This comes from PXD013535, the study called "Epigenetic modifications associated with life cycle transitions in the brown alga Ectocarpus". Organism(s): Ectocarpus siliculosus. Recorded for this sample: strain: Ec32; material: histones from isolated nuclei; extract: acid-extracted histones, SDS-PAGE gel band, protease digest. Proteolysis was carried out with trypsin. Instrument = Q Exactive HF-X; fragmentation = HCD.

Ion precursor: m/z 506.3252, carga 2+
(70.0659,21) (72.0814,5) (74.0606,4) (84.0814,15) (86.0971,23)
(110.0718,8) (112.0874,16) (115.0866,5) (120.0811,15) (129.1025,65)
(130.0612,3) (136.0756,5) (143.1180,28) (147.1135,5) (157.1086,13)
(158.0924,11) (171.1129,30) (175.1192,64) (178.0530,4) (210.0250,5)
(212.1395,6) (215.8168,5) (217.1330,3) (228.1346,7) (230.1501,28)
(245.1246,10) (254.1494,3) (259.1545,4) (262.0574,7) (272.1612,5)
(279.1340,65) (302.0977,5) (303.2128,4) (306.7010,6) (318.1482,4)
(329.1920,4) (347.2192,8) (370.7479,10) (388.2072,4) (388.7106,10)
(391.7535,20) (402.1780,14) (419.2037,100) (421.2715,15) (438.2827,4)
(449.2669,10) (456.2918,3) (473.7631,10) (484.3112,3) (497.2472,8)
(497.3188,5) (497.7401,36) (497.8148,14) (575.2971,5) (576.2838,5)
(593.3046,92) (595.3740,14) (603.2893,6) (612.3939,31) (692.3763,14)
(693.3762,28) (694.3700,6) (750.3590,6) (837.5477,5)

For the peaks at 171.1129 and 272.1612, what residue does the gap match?
They sit 101.0483 apart, and that matches threonine (T) (residue mass 101.0477).

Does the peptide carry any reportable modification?
No, there is none to report.

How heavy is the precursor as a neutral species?
Using (m/z − 1.00728) × 2, the mass is 1010.636 Da.

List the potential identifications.
  GITKPAIRR 95%

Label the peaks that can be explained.
70.07,imm. P
74.06,imm. T
84.08,imm. K-NH3
86.10,imm. L/I
112.09,imm. R-NH3
143.12,a(2)
157.11,y(1)-H2O
158.09,y(1)-NH3
171.11,b(2)
175.12,y(1)
254.15,b(3)-H2O
272.16,b(3)
306.70,y(5) 2+
370.75,y(6) 2+
421.27,y(7) 2+
438.28,internal-PAIR
497.32,precursor-H2O 2+
497.81,precursor-NH3 2+
612.39,y(5)